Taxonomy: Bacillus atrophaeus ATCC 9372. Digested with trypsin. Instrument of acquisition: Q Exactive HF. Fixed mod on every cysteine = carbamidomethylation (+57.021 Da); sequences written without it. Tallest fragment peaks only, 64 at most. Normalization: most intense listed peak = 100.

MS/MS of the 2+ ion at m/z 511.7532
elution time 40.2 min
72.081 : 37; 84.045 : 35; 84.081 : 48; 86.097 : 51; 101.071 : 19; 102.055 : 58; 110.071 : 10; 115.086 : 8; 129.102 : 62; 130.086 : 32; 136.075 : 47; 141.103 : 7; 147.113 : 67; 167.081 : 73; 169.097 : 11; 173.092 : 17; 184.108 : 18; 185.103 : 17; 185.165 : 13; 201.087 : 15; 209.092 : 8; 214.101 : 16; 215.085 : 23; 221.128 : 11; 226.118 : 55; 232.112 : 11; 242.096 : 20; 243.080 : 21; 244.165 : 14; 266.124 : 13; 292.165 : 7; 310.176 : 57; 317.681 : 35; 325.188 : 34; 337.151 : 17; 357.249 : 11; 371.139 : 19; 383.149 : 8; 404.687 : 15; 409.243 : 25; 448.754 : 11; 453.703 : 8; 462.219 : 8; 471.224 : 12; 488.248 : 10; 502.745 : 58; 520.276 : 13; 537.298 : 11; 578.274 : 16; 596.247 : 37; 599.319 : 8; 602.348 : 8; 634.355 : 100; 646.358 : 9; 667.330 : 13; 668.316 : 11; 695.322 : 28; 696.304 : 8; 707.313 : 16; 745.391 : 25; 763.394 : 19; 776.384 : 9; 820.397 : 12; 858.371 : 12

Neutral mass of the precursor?
Applying (m/z − 1.00728) × 2 yields 1021.492 Da.

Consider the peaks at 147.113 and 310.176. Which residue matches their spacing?
The two peaks differ by 163.063; this matches tyrosine (Y), residue mass 163.063.

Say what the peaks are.
634.355 (y5), 147.113 (y1), 129.102 (y1-H2O), 502.745 (parent-H2O++), 102.055 (imm(E)), 310.176 (y2), 226.118 (int. PQ), 84.081 (imm(K-NH3)), 136.075 (imm(Y)), 72.081 (imm(V)), 596.247 (b5-H2O), 84.045 (imm(E-H2O)), 317.681 (y5++), 325.188 (int. PQV), 130.086 (y1-NH3), 695.322 (b6-H2O), 409.243 (y3), 745.391 (y6-H2O), 243.080 (b2-NH3), 242.096 (b2-H2O), 101.071 (a1), 763.394 (y6), 371.139 (b3-H2O), 520.276 (y4-NH3), 858.371 (b7-H2O), 232.112 (a2), 537.298 (y4), 488.248 (int. PQVY), 696.304 (b6-NH3), 292.165 (y2-H2O)

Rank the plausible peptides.
QMEPQVYK
Reliability: 0.99

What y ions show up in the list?
y1, y2, y3, y4, y5 and y6.